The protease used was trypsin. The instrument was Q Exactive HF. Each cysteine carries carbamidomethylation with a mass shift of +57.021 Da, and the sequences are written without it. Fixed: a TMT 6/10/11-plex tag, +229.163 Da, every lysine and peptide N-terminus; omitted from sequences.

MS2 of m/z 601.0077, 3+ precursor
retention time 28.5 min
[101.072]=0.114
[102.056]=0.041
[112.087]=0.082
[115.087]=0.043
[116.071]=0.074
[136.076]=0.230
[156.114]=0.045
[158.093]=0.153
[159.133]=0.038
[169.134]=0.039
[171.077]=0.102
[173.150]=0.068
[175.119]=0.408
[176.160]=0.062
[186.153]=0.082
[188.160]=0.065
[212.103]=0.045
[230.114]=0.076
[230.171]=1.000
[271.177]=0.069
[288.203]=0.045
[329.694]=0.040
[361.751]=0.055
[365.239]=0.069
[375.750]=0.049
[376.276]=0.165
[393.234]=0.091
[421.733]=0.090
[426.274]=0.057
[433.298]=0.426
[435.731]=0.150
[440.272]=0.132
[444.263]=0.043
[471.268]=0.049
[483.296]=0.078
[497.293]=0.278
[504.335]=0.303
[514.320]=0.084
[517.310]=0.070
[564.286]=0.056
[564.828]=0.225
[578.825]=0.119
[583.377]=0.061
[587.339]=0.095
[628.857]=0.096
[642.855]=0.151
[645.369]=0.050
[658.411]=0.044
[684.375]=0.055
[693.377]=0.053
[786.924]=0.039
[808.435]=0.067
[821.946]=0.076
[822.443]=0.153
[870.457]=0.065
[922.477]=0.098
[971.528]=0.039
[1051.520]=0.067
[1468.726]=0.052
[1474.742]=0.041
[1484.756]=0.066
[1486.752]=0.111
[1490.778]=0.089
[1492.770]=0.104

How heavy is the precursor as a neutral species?
By the relation M = (m/z − 1.00728) × 3, M is 1800.001 Da.

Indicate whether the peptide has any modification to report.
No reportable modification.

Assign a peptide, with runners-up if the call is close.
1. YKENYQTQLR [99%]

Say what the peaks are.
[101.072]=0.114 imm Q
[102.056]=0.041 imm E
[112.087]=0.082 imm R-NH3
[115.087]=0.043 n/a
[116.071]=0.074 n/a
[136.076]=0.230 imm Y
[156.114]=0.045 n/a
[158.093]=0.153 y_1-NH3
[159.133]=0.038 n/a
[169.134]=0.039 n/a
[171.077]=0.102 n/a
[173.150]=0.068 n/a
[175.119]=0.408 y_1
[176.160]=0.062 n/a
[186.153]=0.082 n/a
[188.160]=0.065 n/a
[212.103]=0.045 n/a
[230.114]=0.076 n/a
[230.171]=1.000 cleaved tag
[271.177]=0.069 y_2-NH3
[288.203]=0.045 y_2
[329.694]=0.040 n/a
[361.751]=0.055 n/a
[365.239]=0.069 a_1
[375.750]=0.049 b_2 2+
[376.276]=0.165 n/a
[393.234]=0.091 b_1
[421.733]=0.090 n/a
[426.274]=0.057 n/a
[433.298]=0.426 n/a
[435.731]=0.150 n/a
[440.272]=0.132 b_3 2+
[444.263]=0.043 n/a
[471.268]=0.049 n/a
[483.296]=0.078 n/a
[497.293]=0.278 b_4 2+
[504.335]=0.303 n/a
[514.320]=0.084 n/a
[517.310]=0.070 y_4
[564.286]=0.056 n/a
[564.828]=0.225 n/a
[578.825]=0.119 b_5 2+
[583.377]=0.061 n/a
[587.339]=0.095 n/a
[628.857]=0.096 n/a
[642.855]=0.151 b_6 2+
[645.369]=0.050 y_5
[658.411]=0.044 n/a
[684.375]=0.055 b_7-H2O 2+
[693.377]=0.053 b_7 2+
[786.924]=0.039 n/a
[808.435]=0.067 y_6
[821.946]=0.076 n/a
[822.443]=0.153 n/a
[870.457]=0.065 n/a
[922.477]=0.098 y_7
[971.528]=0.039 n/a
[1051.520]=0.067 y_8
[1468.726]=0.052 n/a
[1474.742]=0.041 n/a
[1484.756]=0.066 n/a
[1486.752]=0.111 n/a
[1490.778]=0.089 n/a
[1492.770]=0.104 n/a

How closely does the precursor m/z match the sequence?
The deviation from the calculated m/z of 601.0051 is +4.3 ppm.

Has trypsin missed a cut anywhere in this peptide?
1 missed: after K2.

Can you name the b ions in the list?
b1, b2, b3, b4, b5, b6 and b7.